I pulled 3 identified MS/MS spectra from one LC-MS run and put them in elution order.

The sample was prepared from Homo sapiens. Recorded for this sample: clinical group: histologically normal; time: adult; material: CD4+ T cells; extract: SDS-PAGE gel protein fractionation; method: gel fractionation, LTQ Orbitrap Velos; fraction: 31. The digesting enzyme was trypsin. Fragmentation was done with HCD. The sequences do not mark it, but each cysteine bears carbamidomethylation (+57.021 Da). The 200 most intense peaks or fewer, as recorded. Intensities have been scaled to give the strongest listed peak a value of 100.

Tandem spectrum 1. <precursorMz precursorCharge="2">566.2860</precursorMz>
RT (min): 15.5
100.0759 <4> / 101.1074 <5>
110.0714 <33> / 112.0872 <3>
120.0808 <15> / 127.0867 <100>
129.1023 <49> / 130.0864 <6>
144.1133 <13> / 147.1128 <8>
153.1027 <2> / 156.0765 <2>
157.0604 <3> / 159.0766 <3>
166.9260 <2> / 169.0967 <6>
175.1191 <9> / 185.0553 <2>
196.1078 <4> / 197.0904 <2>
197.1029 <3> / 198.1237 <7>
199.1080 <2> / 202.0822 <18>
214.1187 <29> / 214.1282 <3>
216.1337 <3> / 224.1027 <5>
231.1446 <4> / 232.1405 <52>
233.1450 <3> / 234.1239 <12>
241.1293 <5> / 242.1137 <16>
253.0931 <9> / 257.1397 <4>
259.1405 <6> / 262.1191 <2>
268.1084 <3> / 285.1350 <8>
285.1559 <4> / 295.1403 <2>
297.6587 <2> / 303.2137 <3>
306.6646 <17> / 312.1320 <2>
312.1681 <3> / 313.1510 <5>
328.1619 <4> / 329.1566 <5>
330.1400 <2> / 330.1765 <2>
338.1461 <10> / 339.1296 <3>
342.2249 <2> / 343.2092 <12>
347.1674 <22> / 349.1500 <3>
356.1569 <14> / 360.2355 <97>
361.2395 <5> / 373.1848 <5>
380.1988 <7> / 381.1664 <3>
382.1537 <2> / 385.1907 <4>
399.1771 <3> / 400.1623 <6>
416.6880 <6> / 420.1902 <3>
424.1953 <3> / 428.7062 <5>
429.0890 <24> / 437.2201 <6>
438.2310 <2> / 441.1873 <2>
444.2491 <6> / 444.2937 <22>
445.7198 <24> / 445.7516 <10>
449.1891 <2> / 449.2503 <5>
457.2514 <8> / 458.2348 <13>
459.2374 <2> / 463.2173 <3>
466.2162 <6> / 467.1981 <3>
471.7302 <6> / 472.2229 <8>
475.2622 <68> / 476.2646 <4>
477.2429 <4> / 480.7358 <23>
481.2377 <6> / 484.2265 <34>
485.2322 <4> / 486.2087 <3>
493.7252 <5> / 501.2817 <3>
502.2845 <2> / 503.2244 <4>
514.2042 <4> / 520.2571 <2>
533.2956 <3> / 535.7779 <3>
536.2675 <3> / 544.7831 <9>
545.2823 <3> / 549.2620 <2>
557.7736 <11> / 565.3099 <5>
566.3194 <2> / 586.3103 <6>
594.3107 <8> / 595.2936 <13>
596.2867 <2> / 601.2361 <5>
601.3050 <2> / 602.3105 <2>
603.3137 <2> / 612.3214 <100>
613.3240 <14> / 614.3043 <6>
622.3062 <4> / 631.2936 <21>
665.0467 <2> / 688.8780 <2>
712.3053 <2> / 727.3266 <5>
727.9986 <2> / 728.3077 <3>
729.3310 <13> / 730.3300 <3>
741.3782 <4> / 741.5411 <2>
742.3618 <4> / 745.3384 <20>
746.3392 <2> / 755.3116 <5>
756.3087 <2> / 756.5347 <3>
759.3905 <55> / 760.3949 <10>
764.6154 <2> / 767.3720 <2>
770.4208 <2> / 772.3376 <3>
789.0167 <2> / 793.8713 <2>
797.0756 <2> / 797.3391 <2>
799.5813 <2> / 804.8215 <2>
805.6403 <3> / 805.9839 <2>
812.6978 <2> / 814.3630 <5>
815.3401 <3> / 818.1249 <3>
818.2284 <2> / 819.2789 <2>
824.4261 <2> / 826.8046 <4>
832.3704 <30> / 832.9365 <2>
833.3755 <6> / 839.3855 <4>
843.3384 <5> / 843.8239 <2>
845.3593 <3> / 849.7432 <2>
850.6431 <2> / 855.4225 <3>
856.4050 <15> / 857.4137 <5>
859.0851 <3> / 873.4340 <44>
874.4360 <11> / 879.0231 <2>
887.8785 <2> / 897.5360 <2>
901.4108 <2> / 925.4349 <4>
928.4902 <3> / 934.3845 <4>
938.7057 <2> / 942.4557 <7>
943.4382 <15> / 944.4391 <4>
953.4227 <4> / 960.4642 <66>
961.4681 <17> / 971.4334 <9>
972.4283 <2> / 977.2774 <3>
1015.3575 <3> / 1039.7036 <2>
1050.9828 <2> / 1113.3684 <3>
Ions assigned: 101.11: imm K, 110.07: imm H, 112.09: imm R-NH3, 120.08: imm F, 129.10: y1-H2O, 130.09: y1-NH3, 144.11: a1, 147.11: y1, 202.08: int. SN, 214.13: int. GR, 231.14: a2, 234.12: int. NF-CO, 241.13: b2-H2O, 242.11: b2-NH3, 253.09: int. HD, 257.14: int. FH-CO, 259.14: b2, 262.12: int. NF, 285.14: int. FH, 297.66: y5-H2O^2, 303.21: y2, 306.66: y5^2, 329.16: b5^2, 342.22: y3-H2O, 343.21: y3-NH3, 349.15: int. SNF, 356.16: b3-NH3, 360.24: y3, 361.24: y3 M+1, 373.18: b3, 380.20: y6^2, 399.18: int. NFH, 400.16: int. FHD, 428.71: y7-NH3^2, 437.22: y7^2, 457.25: y4-H2O, 458.23: y4-NH3, 459.24: y4-NH3 M+1, 466.22: int. HDGR, 471.73: y8-H2O^2, 472.22: y8-NH3^2, 475.26: y4, 476.26: y4 M+1, 480.74: y8^2, 481.24: y8^2 M+1, 484.23: b8-H2O^2, 486.21: int. SNFH, 503.22: b4-NH3, 514.20: int. NFHD, 520.26: b4, 557.77: parent-NH3^2, 594.31: y5-H2O, 595.29: y5-NH3, 612.32: y5, 613.32: y5 M+1, 741.38: y6-H2O, 742.36: y6-NH3, 755.31: b6-NH3, 756.31: b6-NH3 M+1, 759.39: y6, 760.39: y6 M+1, 772.34: b6, 855.42: y7-H2O, 856.41: y7-NH3, 857.41: y7-NH3 M+1, 873.43: y7, 874.44: y7 M+1, 942.46: y8-H2O, 943.44: y8-NH3, 944.44: y8-NH3 M+1, 960.46: y8, 961.47: y8 M+1
Call: [Carbamyl]-KSNFHDGRK 99%
PTMs: carbamylation on the N-terminus; Intensity explained: 58%

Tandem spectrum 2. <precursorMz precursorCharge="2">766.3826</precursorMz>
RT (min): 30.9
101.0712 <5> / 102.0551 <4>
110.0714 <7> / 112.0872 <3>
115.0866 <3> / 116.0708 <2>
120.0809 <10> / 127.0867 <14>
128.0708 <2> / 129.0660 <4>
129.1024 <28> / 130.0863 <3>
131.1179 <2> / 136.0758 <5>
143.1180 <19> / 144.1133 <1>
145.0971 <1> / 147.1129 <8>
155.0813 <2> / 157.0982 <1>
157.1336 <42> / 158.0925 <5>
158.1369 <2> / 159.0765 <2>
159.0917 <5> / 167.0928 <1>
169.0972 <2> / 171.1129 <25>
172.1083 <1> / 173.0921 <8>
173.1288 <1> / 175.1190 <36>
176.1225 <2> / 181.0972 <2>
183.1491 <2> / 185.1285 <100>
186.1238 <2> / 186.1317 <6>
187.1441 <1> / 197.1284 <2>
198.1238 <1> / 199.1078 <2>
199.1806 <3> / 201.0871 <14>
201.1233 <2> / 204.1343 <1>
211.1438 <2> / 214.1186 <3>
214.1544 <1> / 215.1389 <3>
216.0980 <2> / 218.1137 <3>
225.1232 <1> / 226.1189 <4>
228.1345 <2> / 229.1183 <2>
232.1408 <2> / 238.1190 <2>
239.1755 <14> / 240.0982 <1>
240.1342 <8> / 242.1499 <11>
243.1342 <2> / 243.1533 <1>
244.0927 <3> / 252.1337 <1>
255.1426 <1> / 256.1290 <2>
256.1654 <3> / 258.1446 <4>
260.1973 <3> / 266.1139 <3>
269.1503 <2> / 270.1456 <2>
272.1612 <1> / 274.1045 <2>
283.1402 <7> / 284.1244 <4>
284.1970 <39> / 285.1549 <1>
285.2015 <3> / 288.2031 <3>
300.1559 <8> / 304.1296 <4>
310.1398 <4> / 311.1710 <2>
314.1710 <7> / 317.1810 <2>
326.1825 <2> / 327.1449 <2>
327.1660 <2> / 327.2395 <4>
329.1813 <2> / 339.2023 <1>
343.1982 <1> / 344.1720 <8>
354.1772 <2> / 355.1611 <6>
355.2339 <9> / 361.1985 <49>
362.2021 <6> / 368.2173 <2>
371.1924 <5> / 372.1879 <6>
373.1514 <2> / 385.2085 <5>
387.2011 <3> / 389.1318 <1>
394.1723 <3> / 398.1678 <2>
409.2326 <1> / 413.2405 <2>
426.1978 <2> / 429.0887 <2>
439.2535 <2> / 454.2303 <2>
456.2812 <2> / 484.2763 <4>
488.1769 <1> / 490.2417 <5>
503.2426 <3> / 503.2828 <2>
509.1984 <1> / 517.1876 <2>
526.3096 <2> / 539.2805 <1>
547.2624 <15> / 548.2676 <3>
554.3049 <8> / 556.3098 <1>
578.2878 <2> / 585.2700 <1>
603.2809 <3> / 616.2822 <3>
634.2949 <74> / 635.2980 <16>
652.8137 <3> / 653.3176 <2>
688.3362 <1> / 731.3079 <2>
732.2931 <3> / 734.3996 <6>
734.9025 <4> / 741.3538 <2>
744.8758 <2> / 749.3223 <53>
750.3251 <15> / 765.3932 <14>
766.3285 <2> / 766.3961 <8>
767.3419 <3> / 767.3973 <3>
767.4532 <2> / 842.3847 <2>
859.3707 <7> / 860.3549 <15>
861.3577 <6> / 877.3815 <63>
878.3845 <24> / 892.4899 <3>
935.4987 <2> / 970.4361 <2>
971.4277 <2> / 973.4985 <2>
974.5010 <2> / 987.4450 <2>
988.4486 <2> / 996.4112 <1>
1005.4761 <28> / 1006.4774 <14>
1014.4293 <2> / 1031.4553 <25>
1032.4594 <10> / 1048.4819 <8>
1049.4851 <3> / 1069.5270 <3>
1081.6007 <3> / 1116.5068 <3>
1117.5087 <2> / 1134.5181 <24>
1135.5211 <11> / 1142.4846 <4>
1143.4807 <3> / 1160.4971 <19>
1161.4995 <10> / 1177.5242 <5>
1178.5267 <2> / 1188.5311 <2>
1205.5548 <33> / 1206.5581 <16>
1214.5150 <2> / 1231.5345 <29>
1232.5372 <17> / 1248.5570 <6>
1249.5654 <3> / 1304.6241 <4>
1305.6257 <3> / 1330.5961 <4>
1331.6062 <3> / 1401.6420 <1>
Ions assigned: 101.07: imm Q, 102.06: imm E, 112.09: imm R-NH3, 129.10: a1, 143.12: int. AV-CO, 157.10: b1, 158.09: y1-NH3, 159.09: imm W, 171.11: int. AV, 173.09: int. AE-CO, 175.12: y1, 176.12: y1 M+1, 201.09: int. AE, 216.10: int. QD-CO, 228.13: b2, 240.13: int. EK-H2O, 242.15: int. AVA, 243.15: int. AVA M+1, 244.09: int. QD, 258.14: int. EK, 274.10: int. SGE, 300.16: int. VAE, 311.17: int. AEK-H2O, 329.18: int. AEK, 344.17: y2-NH3, 361.20: y2, 362.20: y2 M+1, 371.19: int. AVAE, 372.19: int. KQD, 373.15: int. GEW, 389.13: int. DSGE, 490.24: y3, 503.24: y8^2, 547.26: y4, 548.27: y4 M+1, 603.28: y10^2, 616.28: y5-H2O, 634.29: y5, 635.30: y5 M+1, 652.81: y11^2, 653.32: y11^2 M+1, 688.34: y12^2, 731.31: y6-H2O, 732.29: y6-NH3, 749.32: y6, 750.33: y6 M+1, 859.37: y7-H2O, 860.35: y7-NH3, 861.36: y7-NH3 M+1, 877.38: y7, 878.38: y7 M+1, 1005.48: y8, 1006.48: y8 M+1, 1116.51: y9-H2O, 1117.51: y9-H2O M+1, 1134.52: y9, 1135.52: y9 M+1, 1188.53: y10-NH3, 1205.55: y10, 1206.56: y10 M+1, 1304.62: y11, 1305.63: y11 M+1
Call: [Carbamyl]-LAVAEKQDSGEWR 90%; or LAVAEK[Carbamyl]QDSGEWR 10%
Too few site-determining ions to place the modification firmly.
PTMs: carbamylation on the N-terminus; Intensity explained: 52%

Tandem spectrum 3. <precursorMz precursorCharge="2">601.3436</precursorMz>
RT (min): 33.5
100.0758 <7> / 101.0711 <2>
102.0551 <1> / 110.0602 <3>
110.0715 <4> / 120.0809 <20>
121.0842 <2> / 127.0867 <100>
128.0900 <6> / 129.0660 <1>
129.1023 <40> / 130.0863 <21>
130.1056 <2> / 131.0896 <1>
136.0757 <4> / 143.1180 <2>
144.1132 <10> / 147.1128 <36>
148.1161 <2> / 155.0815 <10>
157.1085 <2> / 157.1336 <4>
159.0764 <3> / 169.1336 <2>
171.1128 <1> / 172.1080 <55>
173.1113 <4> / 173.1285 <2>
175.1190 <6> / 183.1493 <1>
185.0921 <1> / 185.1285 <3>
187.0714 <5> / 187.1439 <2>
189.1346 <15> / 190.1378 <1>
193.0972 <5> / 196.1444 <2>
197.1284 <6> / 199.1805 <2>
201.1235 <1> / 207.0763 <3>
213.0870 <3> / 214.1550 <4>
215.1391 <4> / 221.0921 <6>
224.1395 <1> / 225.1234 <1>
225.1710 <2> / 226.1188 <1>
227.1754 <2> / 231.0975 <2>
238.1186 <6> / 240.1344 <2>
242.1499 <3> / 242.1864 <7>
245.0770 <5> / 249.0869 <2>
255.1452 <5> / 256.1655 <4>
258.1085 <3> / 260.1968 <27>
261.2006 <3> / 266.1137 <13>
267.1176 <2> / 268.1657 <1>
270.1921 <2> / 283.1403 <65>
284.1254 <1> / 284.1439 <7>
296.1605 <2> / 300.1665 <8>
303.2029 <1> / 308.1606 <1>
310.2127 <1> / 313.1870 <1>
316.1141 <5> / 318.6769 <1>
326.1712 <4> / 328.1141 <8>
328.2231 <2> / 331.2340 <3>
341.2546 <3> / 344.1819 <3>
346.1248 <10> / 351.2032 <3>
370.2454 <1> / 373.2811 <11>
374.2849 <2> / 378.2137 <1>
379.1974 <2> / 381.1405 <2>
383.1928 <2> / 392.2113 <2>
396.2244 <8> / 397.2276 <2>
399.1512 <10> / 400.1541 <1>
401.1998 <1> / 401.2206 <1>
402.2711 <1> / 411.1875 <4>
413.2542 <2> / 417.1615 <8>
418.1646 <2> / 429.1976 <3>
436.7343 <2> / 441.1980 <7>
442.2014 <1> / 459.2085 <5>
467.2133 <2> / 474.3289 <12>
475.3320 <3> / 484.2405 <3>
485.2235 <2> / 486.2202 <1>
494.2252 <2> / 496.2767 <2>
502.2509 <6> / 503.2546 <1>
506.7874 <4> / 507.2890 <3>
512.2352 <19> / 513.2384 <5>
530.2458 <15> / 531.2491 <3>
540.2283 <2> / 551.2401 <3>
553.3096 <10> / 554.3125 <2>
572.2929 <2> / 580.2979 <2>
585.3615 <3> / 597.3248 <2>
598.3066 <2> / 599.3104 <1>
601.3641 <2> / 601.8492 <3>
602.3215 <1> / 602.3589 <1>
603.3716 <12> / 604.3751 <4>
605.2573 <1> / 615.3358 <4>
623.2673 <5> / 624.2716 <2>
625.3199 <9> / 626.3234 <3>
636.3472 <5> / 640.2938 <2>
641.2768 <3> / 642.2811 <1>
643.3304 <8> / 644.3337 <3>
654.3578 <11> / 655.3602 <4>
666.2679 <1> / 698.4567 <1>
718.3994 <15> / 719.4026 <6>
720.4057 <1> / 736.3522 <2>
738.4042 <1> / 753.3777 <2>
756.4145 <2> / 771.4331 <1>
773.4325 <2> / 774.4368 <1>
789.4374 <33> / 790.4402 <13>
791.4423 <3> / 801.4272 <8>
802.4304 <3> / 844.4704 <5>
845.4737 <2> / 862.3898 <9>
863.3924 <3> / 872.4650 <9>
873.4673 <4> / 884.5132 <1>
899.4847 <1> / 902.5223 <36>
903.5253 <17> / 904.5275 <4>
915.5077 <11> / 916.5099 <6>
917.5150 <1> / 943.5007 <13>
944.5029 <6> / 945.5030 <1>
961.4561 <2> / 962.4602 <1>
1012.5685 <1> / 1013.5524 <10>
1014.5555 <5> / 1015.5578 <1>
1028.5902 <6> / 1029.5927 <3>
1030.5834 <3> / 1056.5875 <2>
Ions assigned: 101.07: imm Q, 102.06: imm E, 129.10: y1-H2O, 130.09: y1-NH3, 130.11: y1-H2O M+1, 131.09: y1-NH3 M+1, 144.11: a1, 147.11: y1, 148.12: y1 M+1, 172.11: b1, 173.11: b1 M+1, 242.19: y2-H2O, 260.20: y2, 261.20: y2 M+1, 283.14: b2-NH3, 284.14: b2-NH3 M+1, 300.17: b2, 310.21: int. TLL-H2O, 313.19: int. QLA, 316.11: int. ADE, 326.17: int. ETL-H2O, 328.11: int. DET-H2O, 328.22: int. TLL, 344.18: int. ETL, 346.12: int. DET, 373.28: y3, 374.28: y3 M+1, 396.22: b3-NH3, 397.23: b3-NH3 M+1, 413.25: b3, 417.16: int. ADET, 418.16: int. ADET M+1, 429.20: int. LADE, 459.21: int. DETL, 474.33: y4, 475.33: y4 M+1, 506.79: y9-H2O^2, 507.29: y9-H2O^2 M+1, 585.36: y5-H2O, 603.37: y5, 604.38: y5 M+1, 718.40: y6, 719.40: y6 M+1, 720.41: y6 M+2, 789.44: y7, 790.44: y7 M+1, 791.44: y7 M+2, 884.51: y8-H2O, 902.52: y8, 903.53: y8 M+1, 904.53: y8 M+2, 1012.57: y9-H2O, 1013.55: y9-NH3, 1014.56: y9-NH3 M+1, 1015.56: y9-NH3 M+2, 1030.58: y9
Call: [Carbamyl]-KQLADETLLK 99%
PTMs: carbamylation on the N-terminus; Intensity explained: 47%